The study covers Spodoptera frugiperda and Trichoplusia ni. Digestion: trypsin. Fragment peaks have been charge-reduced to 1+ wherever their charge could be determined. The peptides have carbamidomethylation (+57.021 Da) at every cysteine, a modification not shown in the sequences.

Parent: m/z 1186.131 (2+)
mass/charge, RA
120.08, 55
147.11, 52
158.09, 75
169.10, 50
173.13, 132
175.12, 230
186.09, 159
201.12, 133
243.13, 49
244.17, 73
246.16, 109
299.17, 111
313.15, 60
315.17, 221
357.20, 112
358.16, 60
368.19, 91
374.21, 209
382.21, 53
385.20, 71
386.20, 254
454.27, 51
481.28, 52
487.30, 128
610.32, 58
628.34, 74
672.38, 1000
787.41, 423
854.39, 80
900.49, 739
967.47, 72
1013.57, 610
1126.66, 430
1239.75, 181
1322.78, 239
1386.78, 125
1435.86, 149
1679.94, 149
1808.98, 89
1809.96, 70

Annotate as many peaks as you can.
y1 +R at 175.12 | y2 +A at 246.16 | y3 +Q at 374.21 | y4 +I at 487.30 | y6 +GQ at 672.38 | y7 +D at 787.41 | y8 +L at 900.49 | y9 +I at 1013.57 | y10 +L at 1126.66 | y11 +L at 1239.75 | y12 +M(ox) at 1386.78 | b2 +TV at 201.12 | b3 +N at 315.17 | b4 +A at 386.20 | y1-NH3 at 158.09 | y12-CH4SO at 1322.78 | y13-CH4SO at 1435.86 | y15-CH4SO at 1679.94 | y16-CH4SO at 1808.98 | b4-H2O at 368.19 | b5-H2O at 481.28 | b6-H2O at 610.32 | b8-H2O at 854.39 | b9-H2O at 967.47 | a2 at 173.13 | internal NA at 186.09 | internal LE at 243.13 | internal NAL at 299.17 | internal LED at 358.16

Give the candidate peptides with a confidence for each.
#1 TVNALEDELM(ox)LLILDGQIQAR (prob. 99%)

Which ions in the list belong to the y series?
y1, y2, y3, y4, y6, y7, y8, y9, y10, y11 and y12.